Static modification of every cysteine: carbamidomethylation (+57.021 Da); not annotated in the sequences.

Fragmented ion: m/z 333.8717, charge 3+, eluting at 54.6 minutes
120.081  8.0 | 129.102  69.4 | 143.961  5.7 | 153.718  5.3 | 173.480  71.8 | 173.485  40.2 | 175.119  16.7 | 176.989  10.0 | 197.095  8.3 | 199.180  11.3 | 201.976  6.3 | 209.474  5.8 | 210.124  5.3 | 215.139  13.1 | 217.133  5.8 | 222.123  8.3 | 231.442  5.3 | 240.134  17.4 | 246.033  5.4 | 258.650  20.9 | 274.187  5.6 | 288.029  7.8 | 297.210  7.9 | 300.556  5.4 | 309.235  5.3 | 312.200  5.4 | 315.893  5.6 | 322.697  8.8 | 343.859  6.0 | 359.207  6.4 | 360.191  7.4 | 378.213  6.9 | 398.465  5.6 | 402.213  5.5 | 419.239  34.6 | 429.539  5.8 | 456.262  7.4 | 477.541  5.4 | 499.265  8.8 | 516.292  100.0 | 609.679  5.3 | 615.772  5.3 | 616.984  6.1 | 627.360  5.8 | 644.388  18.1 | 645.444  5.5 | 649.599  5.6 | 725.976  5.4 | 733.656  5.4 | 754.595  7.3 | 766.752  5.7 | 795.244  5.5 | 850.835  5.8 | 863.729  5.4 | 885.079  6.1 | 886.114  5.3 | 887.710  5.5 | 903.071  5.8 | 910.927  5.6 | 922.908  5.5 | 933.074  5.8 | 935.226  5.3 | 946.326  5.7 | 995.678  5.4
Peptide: LLEKPPFR
Reliability: 0.95
Formula: C48H78N12O11; Calculated mass: 998.5913 Da; Taxon: Chlamydomonas reinhardtii
Interpreted peaks:
- immonium F, 120.081
- y1, 175.119
- a2, 199.180
- y3^2+, 210.124
- y4^2+, 258.650
- y5^2+, 322.697
- y6-H2O^2+, 378.213
- y3-NH3, 402.213
- y3, 419.239
- y4-NH3, 499.265
- y4, 516.292
- y5-NH3, 627.360
- y5, 644.388

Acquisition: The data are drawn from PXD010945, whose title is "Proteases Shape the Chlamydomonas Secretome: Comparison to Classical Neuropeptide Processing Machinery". This one is from Chlamydomonas reinhardtii. Recorded for this sample: material: soluble secretome of mating gametes; extract: SDS-PAGE gel slice, tryptic digest. Cleavage enzyme: trypsin. Fragmentation was carried out by HCD, with Orbitrap Fusion as the instrument.